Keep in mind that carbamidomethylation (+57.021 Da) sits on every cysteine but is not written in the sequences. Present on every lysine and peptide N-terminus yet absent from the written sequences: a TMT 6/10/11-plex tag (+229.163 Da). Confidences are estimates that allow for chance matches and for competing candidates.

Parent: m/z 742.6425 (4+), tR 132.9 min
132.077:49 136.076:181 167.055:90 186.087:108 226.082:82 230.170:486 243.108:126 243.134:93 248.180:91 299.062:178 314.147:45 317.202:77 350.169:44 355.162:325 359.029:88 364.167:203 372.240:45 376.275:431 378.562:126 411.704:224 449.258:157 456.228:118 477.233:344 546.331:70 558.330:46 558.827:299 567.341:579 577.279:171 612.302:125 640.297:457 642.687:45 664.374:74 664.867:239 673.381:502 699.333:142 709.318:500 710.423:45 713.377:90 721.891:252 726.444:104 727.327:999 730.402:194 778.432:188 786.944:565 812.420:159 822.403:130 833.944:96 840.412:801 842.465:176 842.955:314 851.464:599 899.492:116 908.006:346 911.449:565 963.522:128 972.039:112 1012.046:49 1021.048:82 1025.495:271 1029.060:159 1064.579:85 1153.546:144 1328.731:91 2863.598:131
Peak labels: 136.076 [imm(Y)], 186.087 [int(AN)], 230.170 [intact tag], 243.108 [int(NQ)], 243.134 [int(LE)], 314.147 [int(ANQ)], 317.202 [b1], 372.240 [y4++], 376.275 [y1], 378.562 [y7+++], 449.258 [y9+++], 477.233 [b2], 558.330 [y7-H2O++], 558.827 [y7-NH3++], 567.341 [y7++], 612.302 [a3], 640.297 [b3], 664.374 [y9-H2O++], 664.867 [y9-NH3++], 673.381 [y9++], 699.333 [a4], 709.318 [b4-H2O], 721.891 [y10-NH3++], 726.444 [y4-NH3], 727.327 [b4], 730.402 [y10++], 778.432 [y11-NH3++], 786.944 [y11++], 812.420 [a5], 822.403 [b5-H2O], 840.412 [b5], 842.465 [y12-H2O++], 842.955 [y12-NH3++], 851.464 [y12++], 899.492 [y13-NH3++], 908.006 [y13++], 911.449 [b6], 963.522 [y14-NH3++], 972.039 [y14++], 1025.495 [b7], 1029.060 [y15++], 1064.579 [y16++], 1153.546 [b8], 1328.731 [y9-NH3]
Best hit: SCYSLANQLELNPDFSRPNRK
Confidence in the match: 99%
Modifications: only the fixed ones
Elemental formula: C123[13C]8H209N35[15N]2O39S
Share of listed intensity explained: 84%
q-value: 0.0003
Protein match: Glycogen debranching enzyme (AGL, P35573)
Protein positions: 171-191
Taxon: Homo sapiens
Neutral mass: 2966.541 Da
Order not shown by the fragments: P13-D14, F15-R17, P18-R20

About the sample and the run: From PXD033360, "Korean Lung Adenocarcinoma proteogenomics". Derived from Homo sapiens. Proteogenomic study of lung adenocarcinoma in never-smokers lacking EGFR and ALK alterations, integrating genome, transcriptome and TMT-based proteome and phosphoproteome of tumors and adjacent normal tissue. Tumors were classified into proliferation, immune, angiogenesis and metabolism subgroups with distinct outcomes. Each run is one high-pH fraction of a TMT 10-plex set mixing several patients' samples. The sample: material: lung tissue; clinical group: never-smoker lung adenocarcinoma without EGFR or ALK alteration; extract: tryptic peptides, high-pH reversed-phase fraction, global proteome; fraction: 5. The proteins were cleaved with trypsin. How were the spectra acquired? On Q Exactive, using HCD.